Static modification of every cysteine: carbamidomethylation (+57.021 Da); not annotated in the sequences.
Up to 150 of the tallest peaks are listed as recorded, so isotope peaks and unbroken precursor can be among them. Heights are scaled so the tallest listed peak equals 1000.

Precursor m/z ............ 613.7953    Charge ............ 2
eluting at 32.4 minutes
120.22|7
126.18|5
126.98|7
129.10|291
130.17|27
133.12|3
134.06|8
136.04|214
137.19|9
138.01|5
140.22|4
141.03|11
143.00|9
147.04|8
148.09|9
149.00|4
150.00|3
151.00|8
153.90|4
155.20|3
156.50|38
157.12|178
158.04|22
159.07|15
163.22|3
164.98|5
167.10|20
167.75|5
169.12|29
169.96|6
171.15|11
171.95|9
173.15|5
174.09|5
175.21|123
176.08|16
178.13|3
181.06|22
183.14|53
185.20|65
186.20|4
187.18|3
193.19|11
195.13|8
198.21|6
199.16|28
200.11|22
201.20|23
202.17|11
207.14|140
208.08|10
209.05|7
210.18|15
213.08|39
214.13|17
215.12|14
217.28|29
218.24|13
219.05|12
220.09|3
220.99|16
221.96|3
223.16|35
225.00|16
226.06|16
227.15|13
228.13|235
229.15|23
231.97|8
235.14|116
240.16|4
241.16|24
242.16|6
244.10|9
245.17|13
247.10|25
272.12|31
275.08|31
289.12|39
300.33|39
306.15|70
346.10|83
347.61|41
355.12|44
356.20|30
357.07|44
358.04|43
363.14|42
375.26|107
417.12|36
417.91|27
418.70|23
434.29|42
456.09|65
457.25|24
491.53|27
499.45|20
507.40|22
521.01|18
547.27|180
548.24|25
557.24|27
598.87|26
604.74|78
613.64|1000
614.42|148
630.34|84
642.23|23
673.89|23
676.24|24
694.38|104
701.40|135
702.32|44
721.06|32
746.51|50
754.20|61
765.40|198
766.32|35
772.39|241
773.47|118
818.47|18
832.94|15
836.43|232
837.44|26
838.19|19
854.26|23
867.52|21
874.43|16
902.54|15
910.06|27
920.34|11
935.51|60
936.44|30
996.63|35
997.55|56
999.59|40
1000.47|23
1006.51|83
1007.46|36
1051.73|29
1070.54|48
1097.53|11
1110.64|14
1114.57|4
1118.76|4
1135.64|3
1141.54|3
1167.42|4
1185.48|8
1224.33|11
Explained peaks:
- 175.21: y1
- 375.26: y3
- 547.27: y5
- 694.38: y6
- 765.40: y7
- 836.43: y8
- 999.59: y9
- 1070.54: y10
- 157.12: b2
- 228.13: b3
- 244.10: y2-H2O
- 245.17: y2-NH3
- 818.47: y8-H2O
- 210.18: b3-H2O
- 129.10: a2
- 363.14: a4
- 434.29: a5
- 604.74: precursor-H2O++
- 136.04: imm(Y)
- 548.24: y5 iso1
- 766.32: y7 iso1
- 837.44: y8 iso1
- 1000.47: y9 iso1
Call: GVAYAAM(+15.99)GDLSR
Certainty: almost certain, 99%
Elemental formula: C51H83N15O18S; Theoretical neutral mass: 1225.5761 Da; Precursor mass error: -0.1 ppm; Share of listed intensity explained: 34%; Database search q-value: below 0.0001; Order not shown by the fragments: G1-V2, G8-D9, L10-S11

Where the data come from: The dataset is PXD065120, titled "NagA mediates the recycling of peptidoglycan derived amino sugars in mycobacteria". Sampled organism(s): Mycolicibacterium smegmatis. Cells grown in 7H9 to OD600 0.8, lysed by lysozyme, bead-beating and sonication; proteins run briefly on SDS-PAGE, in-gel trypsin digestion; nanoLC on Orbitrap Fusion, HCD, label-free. Conditions of this sample: material: whole cells; medium: Middlebrook 7H9; time: mid-exponential phase (OD600 0.8); genotype: nagA deletion mutant. Digestion: trypsin. The experiment used Orbitrap Fusion as its mass spectrometer. Fragment masses are of low resolution, good to about 0.5 m/z.